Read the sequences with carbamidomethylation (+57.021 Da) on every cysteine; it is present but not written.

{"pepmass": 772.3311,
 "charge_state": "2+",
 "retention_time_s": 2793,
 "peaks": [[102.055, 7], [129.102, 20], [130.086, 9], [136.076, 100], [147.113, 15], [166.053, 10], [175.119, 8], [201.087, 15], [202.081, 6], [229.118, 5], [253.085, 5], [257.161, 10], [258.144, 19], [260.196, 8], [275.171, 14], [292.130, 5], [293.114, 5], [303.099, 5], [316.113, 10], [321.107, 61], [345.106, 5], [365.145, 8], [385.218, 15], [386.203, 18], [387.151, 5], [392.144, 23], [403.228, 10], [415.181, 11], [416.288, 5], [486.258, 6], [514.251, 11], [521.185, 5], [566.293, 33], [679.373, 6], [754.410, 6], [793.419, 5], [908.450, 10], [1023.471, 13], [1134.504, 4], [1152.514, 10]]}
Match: (+27.99)-EYAEDDNIYQQK
Probability correct: 90%
Modified residues: formylation on the N-terminus
Molecular formula: C66H94N16O27
Mass error: +0.1 ppm
Source protein: Ubiquitin thioesterase OTUB1 (OTUB1, Q96FW1)
Location: 60-71
Protein's organism: Homo sapiens
Residues whose order the peaks leave open: E1-Y2
Labelled peaks: 102.055: immonium E, 129.102: y1-H2O, 130.086: y1-NH3, 136.076: immonium Y, 147.113: y1, 201.087: internal AE, 257.161: y2-H2O, 258.144: y2-NH3, 275.171: y2, 292.130: internal YQ, 293.114: a2, 303.099: b2-H2O, 316.113: internal AED, 321.107: b2, 345.106: internal DDN, 385.218: y3-H2O, 386.203: y3-NH3, 392.144: b3, 403.228: y3, 521.185: b4, 566.293: y4, 679.373: y5, 793.419: y6, 908.450: y7, 1023.471: y8, 1134.504: y9-H2O, 1152.514: y9

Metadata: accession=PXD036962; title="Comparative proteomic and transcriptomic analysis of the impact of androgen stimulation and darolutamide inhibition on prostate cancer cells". Sample from Homo sapiens. enzyme=trypsin. The measurements used Q Exactive Plus as the mass spectrometer and HCD for fragmentation.